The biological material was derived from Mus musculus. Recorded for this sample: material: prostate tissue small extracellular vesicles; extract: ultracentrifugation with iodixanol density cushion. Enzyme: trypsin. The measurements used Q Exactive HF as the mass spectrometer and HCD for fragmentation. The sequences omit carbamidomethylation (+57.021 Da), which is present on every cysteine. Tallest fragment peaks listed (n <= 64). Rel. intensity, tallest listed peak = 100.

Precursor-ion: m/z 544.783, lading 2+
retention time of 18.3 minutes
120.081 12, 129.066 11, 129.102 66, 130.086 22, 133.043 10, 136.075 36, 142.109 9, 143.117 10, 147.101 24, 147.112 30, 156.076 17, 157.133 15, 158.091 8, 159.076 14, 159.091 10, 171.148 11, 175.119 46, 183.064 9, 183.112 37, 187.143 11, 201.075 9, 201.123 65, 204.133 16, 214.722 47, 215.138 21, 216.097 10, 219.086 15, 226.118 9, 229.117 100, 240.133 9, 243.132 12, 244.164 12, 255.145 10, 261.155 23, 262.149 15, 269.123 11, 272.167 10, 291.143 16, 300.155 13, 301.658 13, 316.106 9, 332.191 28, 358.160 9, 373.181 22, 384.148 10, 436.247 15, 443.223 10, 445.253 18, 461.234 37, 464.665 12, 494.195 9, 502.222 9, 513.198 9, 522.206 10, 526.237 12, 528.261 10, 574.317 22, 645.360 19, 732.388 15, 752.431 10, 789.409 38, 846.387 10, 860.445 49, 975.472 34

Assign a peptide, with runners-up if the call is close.
* LDAGSAIEANK, probability 0.99

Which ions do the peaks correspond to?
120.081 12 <n/a>, 129.066 11 <n/a>, 129.102 66 <y1-H2O>, 130.086 22 <y1-NH3>, 133.043 10 <n/a>, 136.075 36 <n/a>, 142.109 9 <n/a>, 143.117 10 <n/a>, 147.101 24 <n/a>, 147.112 30 <y1>, 156.076 17 <n/a>, 157.133 15 <n/a>, 158.091 8 <n/a>, 159.076 14 <n/a>, 159.091 10 <n/a>, 171.148 11 <n/a>, 175.119 46 <n/a>, 183.064 9 <n/a>, 183.112 37 <n/a>, 187.143 11 <n/a>, 201.075 9 <n/a>, 201.123 65 <a2>, 204.133 16 <n/a>, 214.722 47 <n/a>, 215.138 21 <n/a>, 216.097 10 <int(AGS)>, 219.086 15 <n/a>, 226.118 9 <n/a>, 229.117 100 <b2>, 240.133 9 <n/a>, 243.132 12 <n/a>, 244.164 12 <n/a>, 255.145 10 <n/a>, 261.155 23 <y2>, 262.149 15 <n/a>, 269.123 11 <n/a>, 272.167 10 <n/a>, 291.143 16 <n/a>, 300.155 13 <b3>, 301.658 13 <n/a>, 316.106 9 <n/a>, 332.191 28 <y3>, 358.160 9 <n/a>, 373.181 22 <n/a>, 384.148 10 <n/a>, 436.247 15 <n/a>, 443.223 10 <y4-H2O>, 445.253 18 <n/a>, 461.234 37 <y4>, 464.665 12 <n/a>, 494.195 9 <n/a>, 502.222 9 <n/a>, 513.198 9 <n/a>, 522.206 10 <n/a>, 526.237 12 <n/a>, 528.261 10 <n/a>, 574.317 22 <y5>, 645.360 19 <y6>, 732.388 15 <y7>, 752.431 10 <n/a>, 789.409 38 <y8>, 846.387 10 <n/a>, 860.445 49 <y9>, 975.472 34 <y10>

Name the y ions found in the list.
y1, y2, y3, y4, y5, y6, y7, y8, y9 and y10.

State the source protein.
Isoform 2 of Sarcalumenin (Srl, Q7TQ48-1), residues 318 to 328.

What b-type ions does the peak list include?
b2 and b3.

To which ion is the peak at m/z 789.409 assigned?
The peak at m/z 789.409 comes from y8, that is, the last 8 residues (GSAIEANK), charge 1+.